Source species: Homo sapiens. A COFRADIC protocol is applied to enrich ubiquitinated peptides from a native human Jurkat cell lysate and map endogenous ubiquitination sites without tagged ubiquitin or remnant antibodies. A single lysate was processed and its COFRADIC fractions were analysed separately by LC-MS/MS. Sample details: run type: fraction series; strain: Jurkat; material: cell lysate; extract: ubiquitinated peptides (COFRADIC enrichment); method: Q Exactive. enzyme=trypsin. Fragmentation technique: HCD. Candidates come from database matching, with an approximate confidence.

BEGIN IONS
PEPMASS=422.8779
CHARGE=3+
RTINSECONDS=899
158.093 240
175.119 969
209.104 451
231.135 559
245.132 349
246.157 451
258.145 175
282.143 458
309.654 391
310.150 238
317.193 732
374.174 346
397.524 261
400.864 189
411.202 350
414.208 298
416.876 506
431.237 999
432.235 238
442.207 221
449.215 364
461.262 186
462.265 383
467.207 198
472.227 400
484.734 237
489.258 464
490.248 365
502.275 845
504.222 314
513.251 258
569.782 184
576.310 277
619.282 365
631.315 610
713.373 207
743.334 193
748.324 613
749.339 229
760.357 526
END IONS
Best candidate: [Acetyl]-QKAHEEANAAR - 98%
Modified residues: acetylation on the N-terminus
Calculated monoisotopic mass: 1265.6113 Da
Precursor error: +0.5 ppm
Bond coverage: 9 of 10
Order taken from the database: Q1-K2
Interpreted peaks: y_1-NH3 158.093, y_1 175.119, internal AH 209.104, b_4-H2O 2+ 245.132, y_2 246.157, b_2-NH3 282.143, b_5-H2O 2+ 309.654, b_5-NH3 2+ 310.150, y_3 317.193, b_6-H2O 2+ 374.174, y_4-NH3 414.208, precursor-H2O 3+ 416.876, y_4 431.237, y_8 2+ 449.215, b_8-NH3 2+ 467.207, y_9 2+ 484.734, b_4-H2O 489.258, b_4-NH3 490.248, y_5 502.275, b_5-NH3 619.282, y_6 631.315, y_7-NH3 743.334, b_6-NH3 748.324, y_7 760.357